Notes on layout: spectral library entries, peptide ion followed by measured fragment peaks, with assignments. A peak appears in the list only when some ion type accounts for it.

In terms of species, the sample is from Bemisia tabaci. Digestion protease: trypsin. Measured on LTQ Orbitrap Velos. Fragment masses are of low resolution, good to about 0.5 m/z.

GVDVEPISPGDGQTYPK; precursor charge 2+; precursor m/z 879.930
482.20|3.17 = b5-H2O
500.25|18.43 = b5
501.27|2.55 = b5+i
569.23|2.73 = a6
630.45|19.13 = y12^2
692.31|3.02 = b7-H2O
693.35|5.87 = y6
694.68|6.07 = y13^2
710.35|17.52 = b7
711.43|5.18 = b7+i
779.43|4.41 = b8-H2O
780.42|1.35 = b8-H2O+i
797.31|27.88 = b8
798.35|8.49 = b8+i
801.85|2.45 = y15^2
865.45|2.95 = y8
870.77|2.15 = parent-H2O^2
962.31|59.67 = y9
963.29|15.99 = y9+i
1049.31|44.38 = y10
1050.31|18.92 = y10+i
1066.49|2.28 = b11
1162.45|3.36 = y11
1163.46|1.72 = y11+i
1241.53|2.13 = y12-H2O
1259.44|100.00 = y12
1260.43|49.85 = y12+i
1352.48|2.11 = b14
1388.49|10.75 = y13
1389.55|6.14 = y13+i
1515.52|9.98 = b15
1516.58|9.08 = b15+i
Certainty: 0.99

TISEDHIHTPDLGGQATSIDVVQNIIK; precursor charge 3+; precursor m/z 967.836
615.26|27.08 = y5
680.39|17.57 = b12^2
714.50|35.28 = y6 or y13^2
796.41|14.43 = y7-NH3
801.50|59.28 = b15^2
813.54|24.13 = y7
837.04|100.00 = b16^2
887.58|36.28 = b17^2
896.57|20.50 = y25^3
928.42|95.56 = y8
929.52|56.88 = y8+i
933.35|32.30 = b8
934.66|77.69 = y18^2
987.65|21.08 = b19^2
1016.32|16.54 = b9-H2O
1034.33|40.82 = b9
1035.39|31.96 = b9+i
1041.54|37.92 = y9
1042.41|30.49 = y9+i
1045.00|52.39 = b20^2
1053.67|12.54 = y20^2
1085.44|18.02 = b21-H2O^2
1094.60|67.14 = b21^2
1128.52|66.11 = y10
1129.48|44.19 = y10+i
1144.21|47.97 = b22^2
1208.20|30.40 = b23^2
1229.55|90.77 = y11
1230.51|38.55 = y11+i
1265.09|18.86 = b24^2
1300.61|43.58 = y12
1301.61|20.12 = y12+i
1321.67|26.86 = b25^2
1344.24|37.50 = y25^2
1378.28|17.14 = b26^2
Certainty: 0.99

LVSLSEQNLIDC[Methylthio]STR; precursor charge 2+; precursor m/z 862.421
512.22|34.81 = y4
627.20|100.00 = y5
628.22|24.70 = y5+i
740.31|56.14 = y6 or b7-NH3
756.51|55.83 = y13^2
835.37|13.80 = y7-H2O
966.40|12.77 = b9-H2O
967.32|48.88 = y8
968.36|17.60 = y8+i
984.45|22.06 = b9
985.54|12.79 = b9+i
1079.46|19.43 = b10-H2O
1095.30|41.83 = y9
1096.30|19.88 = y9+i
1097.39|34.50 = b10
1098.51|13.98 = b10+i
1212.45|22.02 = b11
1213.51|11.65 = b11+i
1224.34|25.99 = y10
1225.42|16.60 = y10+i
1311.37|42.25 = y11
1312.44|26.90 = y11+i
1511.52|15.17 = y13
1512.49|11.90 = y13+i
Certainty: 0.99

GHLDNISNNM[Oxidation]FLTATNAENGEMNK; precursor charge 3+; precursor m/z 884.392
578.24|29.21 = y5
630.28|29.74 = b11^2
650.32|39.98 = b6
686.94|62.54 = b12^2
692.24|65.04 = y6
737.46|71.22 = b13^2
770.66|25.31 = y14^2
773.01|45.93 = b14^2
814.44|57.28 = b15-H2O^2
821.33|100.00 = y7
823.49|81.51 = b15^2
892.37|33.86 = y8
916.05|62.13 = b17^2
980.51|47.12 = b18^2
1001.45|39.95 = y18^2
1006.26|77.59 = y9
1007.27|32.31 = y9+i
1037.54|51.31 = b19^2
1065.93|28.42 = b20^2
1090.31|27.21 = y10-NH3
1107.31|90.25 = y10
1108.31|40.40 = y10+i
1121.56|27.48 = b21-H2O^2
1130.46|45.84 = b21^2
1178.36|55.59 = y11
1196.14|61.95 = b22^2
1253.16|67.42 = b23^2
1279.44|65.10 = y12
1280.46|41.65 = y12+i
Certainty: 0.90